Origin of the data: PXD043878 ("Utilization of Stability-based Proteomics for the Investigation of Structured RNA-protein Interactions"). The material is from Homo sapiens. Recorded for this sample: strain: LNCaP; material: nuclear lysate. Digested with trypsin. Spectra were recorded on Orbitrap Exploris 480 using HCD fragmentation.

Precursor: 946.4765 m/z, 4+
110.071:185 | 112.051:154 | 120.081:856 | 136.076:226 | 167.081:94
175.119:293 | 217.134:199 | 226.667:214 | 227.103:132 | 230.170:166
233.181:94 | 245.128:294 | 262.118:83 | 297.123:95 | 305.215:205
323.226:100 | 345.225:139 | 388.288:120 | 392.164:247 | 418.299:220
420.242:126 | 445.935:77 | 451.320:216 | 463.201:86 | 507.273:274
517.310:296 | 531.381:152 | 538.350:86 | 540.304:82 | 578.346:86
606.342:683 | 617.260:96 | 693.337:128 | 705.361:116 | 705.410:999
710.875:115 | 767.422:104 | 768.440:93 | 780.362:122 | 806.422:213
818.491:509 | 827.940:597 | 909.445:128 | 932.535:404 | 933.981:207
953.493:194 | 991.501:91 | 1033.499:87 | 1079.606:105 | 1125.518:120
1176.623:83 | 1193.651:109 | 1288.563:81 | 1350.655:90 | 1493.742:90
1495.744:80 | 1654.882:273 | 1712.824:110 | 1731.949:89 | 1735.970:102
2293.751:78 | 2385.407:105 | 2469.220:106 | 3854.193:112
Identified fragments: 120.08 is imm(F), 136.08 is imm(Y), 175.12 is y1+, 217.13 is int(PF-CO), 245.13 is int(PF), 262.12 is int(NF), 305.22 is intact tag, 392.16 is int(PFM(ox)), 420.24 is b1+, 463.20 is int(PFM(ox)A), 507.27 is b2+, 517.31 is y4+, 578.35 is a3+, 606.34 is b3+, 705.41 is b4+, 818.49 is b5+, 827.94 is y11++, 909.45 is y7+, 932.54 is b6+, 933.98 is y13++, 1079.61 is b7+, 1125.52 is y9+, 1176.62 is b8-NH3+, 1193.65 is b8+, 1654.88 is y11+
Best candidate: (tmtpro)-DSVVLNFNPFM(ox)AFNPDPK(tmtpro)SEYNDQLTR [confident]
Mods: a TMTpro tag on the N-terminus, oxidation on M11 and a TMTpro tag on K18 | Formula: C157[13C]14H258N38[15N]4O52S | Calculated monoisotopic mass: 3781.8907 Da | Share of listed intensity explained: 61% | Bonds covered: 14 of 26 | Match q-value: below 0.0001 | Source protein: Carnitine O-palmitoyltransferase 2, mitochondrial (CPT2, P23786) | Residues: 125-151 | Protein's organism: Homo sapiens | Precursor neutral mass: 3781.877 Da | Residues the ladder does not order: P9-N14, P15-D16, P17-K18, S19-E20, Y21-D23, Q24-T26